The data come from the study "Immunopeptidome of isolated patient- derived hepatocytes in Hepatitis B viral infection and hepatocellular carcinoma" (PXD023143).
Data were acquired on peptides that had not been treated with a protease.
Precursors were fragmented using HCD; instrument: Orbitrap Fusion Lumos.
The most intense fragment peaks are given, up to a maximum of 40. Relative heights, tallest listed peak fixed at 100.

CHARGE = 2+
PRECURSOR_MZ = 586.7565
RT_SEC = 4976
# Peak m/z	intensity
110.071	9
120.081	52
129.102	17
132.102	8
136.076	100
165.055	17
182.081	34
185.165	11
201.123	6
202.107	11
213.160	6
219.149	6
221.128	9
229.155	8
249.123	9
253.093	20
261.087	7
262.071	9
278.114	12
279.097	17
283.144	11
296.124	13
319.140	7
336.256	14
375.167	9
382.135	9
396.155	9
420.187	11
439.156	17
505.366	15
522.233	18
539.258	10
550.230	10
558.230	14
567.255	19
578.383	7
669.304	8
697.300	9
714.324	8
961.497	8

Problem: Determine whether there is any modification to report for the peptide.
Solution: None.

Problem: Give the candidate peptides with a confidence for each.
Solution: FTGNFFYNY
Posterior probability: 0.99

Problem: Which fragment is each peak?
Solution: 120.08 is imm(F), 136.08 is imm(Y), 182.08 is y1, 221.13 is a2, 249.12 is b2, 278.11 is y2-H2O, 279.10 is y2-NH3, 296.12 is y2, 319.14 is int. GNF, 420.19 is b4, 539.26 is a5, 550.23 is b5-NH3, 567.26 is b5, 697.30 is b6-NH3, 714.32 is b6

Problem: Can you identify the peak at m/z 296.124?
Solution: The annotation at m/z 296.124 is y2, which stands for the last 2 residues (NY), charge 1+.

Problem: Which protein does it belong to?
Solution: 7-dehydrocholesterol reductase (DHCR7, Q9UBM7), residues 211 to 219.

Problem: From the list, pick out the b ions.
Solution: b2, b4, b5 and b6.